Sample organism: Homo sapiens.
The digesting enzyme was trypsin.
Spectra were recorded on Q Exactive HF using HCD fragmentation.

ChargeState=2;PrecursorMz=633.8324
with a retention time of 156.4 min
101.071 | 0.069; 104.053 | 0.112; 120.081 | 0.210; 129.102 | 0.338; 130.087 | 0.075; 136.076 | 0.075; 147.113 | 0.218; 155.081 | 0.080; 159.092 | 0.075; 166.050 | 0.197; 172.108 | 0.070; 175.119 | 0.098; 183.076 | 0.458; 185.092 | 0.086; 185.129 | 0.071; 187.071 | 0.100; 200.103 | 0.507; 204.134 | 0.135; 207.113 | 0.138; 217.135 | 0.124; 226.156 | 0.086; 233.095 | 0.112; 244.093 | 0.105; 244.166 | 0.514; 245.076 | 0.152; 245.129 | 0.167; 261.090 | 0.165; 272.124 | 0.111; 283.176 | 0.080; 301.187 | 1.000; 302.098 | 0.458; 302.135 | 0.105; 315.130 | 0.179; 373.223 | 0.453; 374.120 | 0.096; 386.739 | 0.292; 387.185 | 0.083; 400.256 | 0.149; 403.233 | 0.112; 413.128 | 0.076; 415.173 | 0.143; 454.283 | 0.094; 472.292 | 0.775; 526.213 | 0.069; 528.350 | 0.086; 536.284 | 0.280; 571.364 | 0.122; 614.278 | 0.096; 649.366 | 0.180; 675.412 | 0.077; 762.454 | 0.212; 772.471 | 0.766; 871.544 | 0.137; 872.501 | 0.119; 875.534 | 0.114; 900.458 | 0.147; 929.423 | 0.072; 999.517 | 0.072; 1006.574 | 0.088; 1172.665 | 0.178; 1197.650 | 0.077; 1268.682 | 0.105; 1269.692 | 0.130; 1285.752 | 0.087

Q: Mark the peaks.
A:
175.119  y1
536.284  y4
649.366  y5
762.454  y6
875.534  y7
1006.574  y8
261.090  b2
374.120  b3-H2O
233.095  a2
104.053  M immonium
136.076  Y immonium

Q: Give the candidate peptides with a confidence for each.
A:
- EMMLLLPTYR (99%)
Apparently also in the isolation window: AQDEGLLSDVVPFKVPGK (3+, m/z 633.68): y1 147.113, b2 200.103, y2 204.134, y3 301.187, b3 315.130, y4 400.256, y5 528.350, b6 614.278, y7 772.471, y8 871.544, b9 929.423, y11 1172.665, y12 1285.752